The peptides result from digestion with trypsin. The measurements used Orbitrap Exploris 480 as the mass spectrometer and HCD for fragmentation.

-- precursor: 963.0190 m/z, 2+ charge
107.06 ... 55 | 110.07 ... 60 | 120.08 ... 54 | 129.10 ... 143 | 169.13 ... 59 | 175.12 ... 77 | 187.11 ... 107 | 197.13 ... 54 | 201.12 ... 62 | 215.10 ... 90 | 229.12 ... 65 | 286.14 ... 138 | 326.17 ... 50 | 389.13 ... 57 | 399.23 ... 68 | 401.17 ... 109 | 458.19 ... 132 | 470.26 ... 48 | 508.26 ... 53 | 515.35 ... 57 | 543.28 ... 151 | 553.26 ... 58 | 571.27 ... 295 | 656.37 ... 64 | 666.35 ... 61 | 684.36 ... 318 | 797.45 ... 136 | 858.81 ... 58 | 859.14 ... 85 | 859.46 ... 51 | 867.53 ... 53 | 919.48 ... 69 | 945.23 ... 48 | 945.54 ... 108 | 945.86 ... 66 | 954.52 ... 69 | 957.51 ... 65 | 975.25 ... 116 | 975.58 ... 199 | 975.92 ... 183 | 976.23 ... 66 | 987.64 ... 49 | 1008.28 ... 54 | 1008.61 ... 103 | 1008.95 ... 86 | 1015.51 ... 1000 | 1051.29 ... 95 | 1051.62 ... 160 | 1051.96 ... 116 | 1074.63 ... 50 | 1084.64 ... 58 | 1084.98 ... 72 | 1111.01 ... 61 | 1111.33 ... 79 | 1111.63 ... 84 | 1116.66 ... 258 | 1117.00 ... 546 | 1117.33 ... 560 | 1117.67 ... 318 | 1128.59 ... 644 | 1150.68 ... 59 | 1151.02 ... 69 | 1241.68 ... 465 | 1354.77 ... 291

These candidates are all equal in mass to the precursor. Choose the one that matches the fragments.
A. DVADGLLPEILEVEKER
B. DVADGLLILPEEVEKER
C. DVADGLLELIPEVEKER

Choose B, DVADGLLILPEEVEKER. Matched b and y ion counts: 9 for A, 13 for B and 9 for C.

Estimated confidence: 0.99
Fragment assignments:
* 175.12 = y1
* 187.11 = a2
* 201.12 = int EV-CO
* 215.10 = b2
* 229.12 = int EV
* 286.14 = b3
* 399.23 = int DGLL
* 401.17 = b4
* 458.19 = b5
* 508.26 = y8++
* 543.28 = a6
* 553.26 = b6-H2O
* 571.27 = b6
* 656.37 = a7
* 666.35 = b7-H2O
* 684.36 = b7
* 797.45 = b8
* 1015.51 = y8
* 1128.59 = y9
* 1241.68 = y10
* 1354.77 = y11